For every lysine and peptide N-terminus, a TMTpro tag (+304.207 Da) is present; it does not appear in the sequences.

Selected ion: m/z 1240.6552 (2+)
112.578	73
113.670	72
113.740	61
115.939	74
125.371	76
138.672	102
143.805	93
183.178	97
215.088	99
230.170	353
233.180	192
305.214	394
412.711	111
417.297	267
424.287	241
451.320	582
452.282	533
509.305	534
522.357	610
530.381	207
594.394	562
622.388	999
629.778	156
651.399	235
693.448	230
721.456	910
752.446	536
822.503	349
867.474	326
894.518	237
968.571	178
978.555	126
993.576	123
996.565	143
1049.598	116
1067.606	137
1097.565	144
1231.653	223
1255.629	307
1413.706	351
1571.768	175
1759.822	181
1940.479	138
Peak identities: 305.214 (intact tag); 424.287 (a1+); 451.320 (y1+); 452.282 (b1+); 509.305 (b2+); 522.357 (y2+); 594.394 (a3+); 622.388 (b3+); 651.399 (y3+); 721.456 (b4+); 752.446 (y4+); 822.503 (b5+); 867.474 (y5+); 968.571 (a7+); 978.555 (b7-H2O+); 996.565 (b7+); 1049.598 (b8-H2O+); 1067.606 (b8+); 1097.565 (y7+); 1231.653 (prec-H2O++); 1255.629 (y9+); 1413.706 (y11+); 1571.768 (y13+)
Best hit: FGIVTSSAGTGTTEDTEAK (prob. 99%)
PTMs: only the fixed ones; Elemental formula: C94[13C]14H176N22[15N]4O39; Matched intensity: 75%; Bonds covered: 15 of 18; Source protein: SAP domain-containing ribonucleoprotein (Sarnp, Q9D1J3); Stretches of unproven order: G9-T10, G11-T12, T13-E14

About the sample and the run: Material from Mus musculus was analysed. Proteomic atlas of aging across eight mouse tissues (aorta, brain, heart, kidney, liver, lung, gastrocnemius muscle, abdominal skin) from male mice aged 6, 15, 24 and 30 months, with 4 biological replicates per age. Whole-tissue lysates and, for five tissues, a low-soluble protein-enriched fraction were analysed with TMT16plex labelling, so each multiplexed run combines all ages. Digestion: trypsin. Data acquired on Orbitrap Fusion Lumos.